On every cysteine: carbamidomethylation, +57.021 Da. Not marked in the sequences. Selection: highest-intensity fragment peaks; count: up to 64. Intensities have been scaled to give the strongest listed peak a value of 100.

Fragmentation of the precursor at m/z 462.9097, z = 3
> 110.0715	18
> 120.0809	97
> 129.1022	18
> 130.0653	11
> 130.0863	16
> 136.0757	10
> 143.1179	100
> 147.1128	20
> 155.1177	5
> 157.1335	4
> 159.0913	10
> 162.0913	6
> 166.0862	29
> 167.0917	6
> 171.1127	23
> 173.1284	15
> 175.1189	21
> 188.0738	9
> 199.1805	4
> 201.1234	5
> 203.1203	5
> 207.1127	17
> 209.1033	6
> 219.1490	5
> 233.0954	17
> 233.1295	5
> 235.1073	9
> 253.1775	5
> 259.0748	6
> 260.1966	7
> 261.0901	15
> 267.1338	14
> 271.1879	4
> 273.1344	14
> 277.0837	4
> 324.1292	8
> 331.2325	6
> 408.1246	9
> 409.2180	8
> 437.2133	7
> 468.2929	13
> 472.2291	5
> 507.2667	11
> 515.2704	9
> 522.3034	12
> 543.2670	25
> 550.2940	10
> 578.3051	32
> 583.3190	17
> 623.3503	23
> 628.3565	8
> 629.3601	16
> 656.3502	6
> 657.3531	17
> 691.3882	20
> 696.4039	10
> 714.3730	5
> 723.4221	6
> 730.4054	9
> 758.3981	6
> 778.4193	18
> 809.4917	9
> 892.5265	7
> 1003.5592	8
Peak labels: 147.1128 y1 +K | 260.1966 y2 +L | 331.2325 y3 +A | 468.2929 y4 +H | 583.3190 y5 +D | 696.4039 y6 +I | 809.4917 y7 +L | 171.1127 b2 +AV | 129.1022 y1-H2O | 130.0863 y1-NH3 | 892.5265 y8-CH4SO | 143.1179 a2 | 324.1292 int DHA | 408.1246 int MEM(+15.99) | 437.2133 int IDHA | 110.0715 Imm-H
Matches: {"AVMEM(+15.99)LIDHALK": 0.55, "AVM(+15.99)EMLIDHALK": 0.45}
The fragments leave the site open.
Precursor neutral mass: 1385.707 Da

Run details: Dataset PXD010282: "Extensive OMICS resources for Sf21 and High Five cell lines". Species listed for the study: Spodoptera frugiperda and Trichoplusia ni. Conditions of this sample: strain: Sf21; material: cells; extract: tryptic peptides, high pH reversed-phase prefractionated; method: MaxQuant Andromeda peak list, HCD FTMS. Protein digestion was performed with trypsin. Fragment peaks have been charge-reduced to 1+ wherever their charge could be determined.